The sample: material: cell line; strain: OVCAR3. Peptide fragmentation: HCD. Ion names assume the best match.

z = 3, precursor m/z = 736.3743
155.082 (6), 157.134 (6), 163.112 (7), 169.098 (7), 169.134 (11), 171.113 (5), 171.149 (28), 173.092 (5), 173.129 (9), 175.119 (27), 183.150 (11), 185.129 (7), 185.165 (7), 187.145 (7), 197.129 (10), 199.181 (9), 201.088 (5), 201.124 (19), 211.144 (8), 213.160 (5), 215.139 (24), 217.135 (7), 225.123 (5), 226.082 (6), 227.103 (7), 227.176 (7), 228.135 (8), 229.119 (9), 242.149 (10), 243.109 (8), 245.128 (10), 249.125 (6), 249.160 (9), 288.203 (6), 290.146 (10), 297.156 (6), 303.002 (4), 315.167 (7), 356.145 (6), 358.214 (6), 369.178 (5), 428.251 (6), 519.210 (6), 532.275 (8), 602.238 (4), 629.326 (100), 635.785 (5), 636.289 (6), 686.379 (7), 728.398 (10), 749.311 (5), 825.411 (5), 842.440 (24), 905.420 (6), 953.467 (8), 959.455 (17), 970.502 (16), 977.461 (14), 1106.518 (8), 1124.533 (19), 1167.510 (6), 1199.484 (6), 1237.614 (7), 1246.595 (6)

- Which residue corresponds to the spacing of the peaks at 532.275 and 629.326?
  A gap of 97.051 fits proline (P), residue mass 97.053.

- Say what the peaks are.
  175.12 is y1 +R, 290.15 is y2 +D, 532.28 is y4 +LE, 629.33 is y5 +P, 315.17 is y5 2+, 728.40 is y6 +V, 842.44 is y7 +N, 970.50 is y8 +Q, 245.13 is b2 +FP, 358.21 is b3 +I, 977.46 is b8, 1124.53 is b9 +F, 1237.61 is b10 +I, 825.41 is y7-NH3, 953.47 is y8-NH3, 959.46 is b8-H2O, 1106.52 is b9-H2O, 217.14 is a2, 169.13 is internal VP-CO, 183.15 is internal PI-CO, 197.13 is internal VP, 211.14 is internal PI, 227.10 is internal PE, 242.15 is internal IQ, 243.11 is internal QN, 249.13 is internal TF, 356.15 is internal PEE, 519.21 is internal PEEY

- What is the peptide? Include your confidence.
  #1 FPIPEEYTFIQNVPLEDR, 99%

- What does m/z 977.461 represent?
  m/z 977.461 is b8: the first 8 residues (FPIPEEYT), charge 1+.

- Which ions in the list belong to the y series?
  y1, y2, y4, y5, y6, y7 and y8.

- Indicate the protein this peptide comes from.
  Heterogeneous nuclear ribonucleoprotein U (HNRNPU, Q00839), residues 467 to 484.